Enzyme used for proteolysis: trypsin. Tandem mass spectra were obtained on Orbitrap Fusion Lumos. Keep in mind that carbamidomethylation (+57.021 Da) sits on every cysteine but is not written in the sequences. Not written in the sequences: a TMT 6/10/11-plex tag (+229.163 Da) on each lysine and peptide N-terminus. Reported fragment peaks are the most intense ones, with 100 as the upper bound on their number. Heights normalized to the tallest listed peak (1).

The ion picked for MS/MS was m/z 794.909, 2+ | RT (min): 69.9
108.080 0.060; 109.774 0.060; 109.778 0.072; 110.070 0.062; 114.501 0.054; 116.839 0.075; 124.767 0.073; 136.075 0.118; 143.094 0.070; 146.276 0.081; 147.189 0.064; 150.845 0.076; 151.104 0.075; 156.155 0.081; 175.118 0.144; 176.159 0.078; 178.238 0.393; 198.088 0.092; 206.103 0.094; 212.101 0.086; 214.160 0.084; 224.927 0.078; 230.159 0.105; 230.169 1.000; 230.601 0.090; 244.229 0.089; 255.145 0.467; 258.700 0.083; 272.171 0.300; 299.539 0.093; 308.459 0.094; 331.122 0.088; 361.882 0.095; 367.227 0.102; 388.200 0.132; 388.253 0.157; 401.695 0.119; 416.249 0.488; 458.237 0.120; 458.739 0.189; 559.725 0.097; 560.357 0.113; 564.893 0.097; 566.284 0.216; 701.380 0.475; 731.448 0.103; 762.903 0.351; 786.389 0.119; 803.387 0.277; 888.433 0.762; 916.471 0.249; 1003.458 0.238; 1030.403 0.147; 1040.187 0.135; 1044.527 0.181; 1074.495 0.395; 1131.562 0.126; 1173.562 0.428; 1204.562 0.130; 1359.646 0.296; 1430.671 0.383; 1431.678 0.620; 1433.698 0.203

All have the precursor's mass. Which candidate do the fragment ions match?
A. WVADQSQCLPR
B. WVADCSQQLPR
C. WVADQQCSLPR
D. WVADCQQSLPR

Choose A, WVADQSQCLPR. b and y ions with a match: 11 for A, 9 for B, 9 for C and 9 for D.

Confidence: 99%
Ion assignments:
230.17	whole tag
888.43	y7
416.25	b1
701.38	b4
255.15	y2-NH3
1173.56	y10
1074.50	y9
272.17	y2
916.47	b6
1003.46	y8
1044.53	b7
388.25	a1
175.12	y1
1204.56	b8
786.39	precursor-NH3++
331.12	internal DQS